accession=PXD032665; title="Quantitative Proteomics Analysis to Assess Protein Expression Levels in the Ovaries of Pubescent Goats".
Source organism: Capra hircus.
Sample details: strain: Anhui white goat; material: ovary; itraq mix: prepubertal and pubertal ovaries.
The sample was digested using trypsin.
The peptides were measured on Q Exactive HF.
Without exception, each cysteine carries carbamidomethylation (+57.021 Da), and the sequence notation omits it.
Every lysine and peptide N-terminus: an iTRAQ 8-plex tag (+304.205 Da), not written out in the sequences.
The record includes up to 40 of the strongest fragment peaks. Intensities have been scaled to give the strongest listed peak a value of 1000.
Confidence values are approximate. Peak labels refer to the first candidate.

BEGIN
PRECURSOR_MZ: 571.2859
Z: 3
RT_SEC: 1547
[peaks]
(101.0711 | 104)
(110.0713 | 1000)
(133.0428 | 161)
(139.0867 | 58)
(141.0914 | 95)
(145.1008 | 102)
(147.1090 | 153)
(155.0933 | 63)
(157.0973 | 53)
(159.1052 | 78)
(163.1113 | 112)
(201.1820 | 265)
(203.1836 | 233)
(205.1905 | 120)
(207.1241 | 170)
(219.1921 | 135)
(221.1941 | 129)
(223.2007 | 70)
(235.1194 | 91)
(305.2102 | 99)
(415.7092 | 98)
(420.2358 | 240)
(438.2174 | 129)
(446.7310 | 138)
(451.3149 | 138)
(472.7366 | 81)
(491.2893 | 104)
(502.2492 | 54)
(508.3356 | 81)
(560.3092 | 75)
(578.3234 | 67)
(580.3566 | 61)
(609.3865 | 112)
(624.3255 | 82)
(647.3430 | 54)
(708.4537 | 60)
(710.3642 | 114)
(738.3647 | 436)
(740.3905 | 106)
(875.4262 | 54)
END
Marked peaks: 451.3149 y1 | 580.3566 y2 | 740.3905 y3 | 491.2893 b1 | 578.3234 b2 | 738.3647 b3 | 560.3092 b2-H2O | 710.3642 a3 | 110.0713 imm(H) | 133.0428 imm(C(cam)) | 305.2102 whole tag
First choice: WSCPHCEK
Certainty: firm
Modifications: only the fixed ones; Molecular formula: C60[13C]14H114N20[15N]2O20S2; Monoisotopic mass: 1710.8432 Da; Precursor mass error: -4.3 ppm; Bond coverage: 6 of 7